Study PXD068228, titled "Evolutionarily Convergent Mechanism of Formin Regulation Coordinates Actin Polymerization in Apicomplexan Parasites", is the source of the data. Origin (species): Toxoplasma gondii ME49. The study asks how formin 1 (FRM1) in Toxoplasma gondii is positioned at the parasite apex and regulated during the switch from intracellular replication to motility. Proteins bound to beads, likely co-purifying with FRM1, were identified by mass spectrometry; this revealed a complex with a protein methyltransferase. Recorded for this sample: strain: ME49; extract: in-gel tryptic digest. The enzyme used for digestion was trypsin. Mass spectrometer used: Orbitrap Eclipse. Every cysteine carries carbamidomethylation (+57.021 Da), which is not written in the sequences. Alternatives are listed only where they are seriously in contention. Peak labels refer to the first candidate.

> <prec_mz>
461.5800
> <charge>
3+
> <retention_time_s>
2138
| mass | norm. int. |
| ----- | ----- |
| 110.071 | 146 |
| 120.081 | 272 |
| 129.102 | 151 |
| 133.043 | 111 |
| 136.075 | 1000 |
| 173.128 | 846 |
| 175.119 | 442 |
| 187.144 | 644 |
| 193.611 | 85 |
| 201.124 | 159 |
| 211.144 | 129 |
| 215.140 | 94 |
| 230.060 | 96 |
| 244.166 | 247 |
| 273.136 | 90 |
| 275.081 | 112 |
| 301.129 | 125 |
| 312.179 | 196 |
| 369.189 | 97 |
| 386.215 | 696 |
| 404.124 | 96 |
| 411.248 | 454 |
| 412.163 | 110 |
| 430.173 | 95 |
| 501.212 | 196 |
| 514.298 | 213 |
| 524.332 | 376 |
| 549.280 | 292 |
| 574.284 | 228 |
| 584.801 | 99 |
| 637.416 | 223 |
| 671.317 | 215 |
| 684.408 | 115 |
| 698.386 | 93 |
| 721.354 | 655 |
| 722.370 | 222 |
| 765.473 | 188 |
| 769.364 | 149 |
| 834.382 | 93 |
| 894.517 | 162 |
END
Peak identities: imm. H 110.071; imm. C(cam) 133.043; y1 175.119; a2 187.144; b2 215.140; y2 312.179; internal CNE 404.124; y3 411.248; y4 524.332; y9^2 584.801; y5 637.416; y6 765.473; y7 894.517
Proposed peptides:
#1 TLCNEQLIVHR, probability 99%
Precursor error: +3.3 ppm | Explained intensity: 32% | Cleavages seen: 8 of 10 | Source protein: Leucine rich repeat protein (TGME49_313370, A0A125YQX7) | Residues: 690-700 | Organism: Toxoplasma gondii | Precursor neutral mass: 1381.718 Da
Apparently also in the isolation window: HYEALGYYPNR, charge 3, m/z 461.55; its peaks: b2 301.129; y3 386.215; b3 430.173; b4 501.212; y4 549.280; b6 671.317; y6 769.364; b7 834.382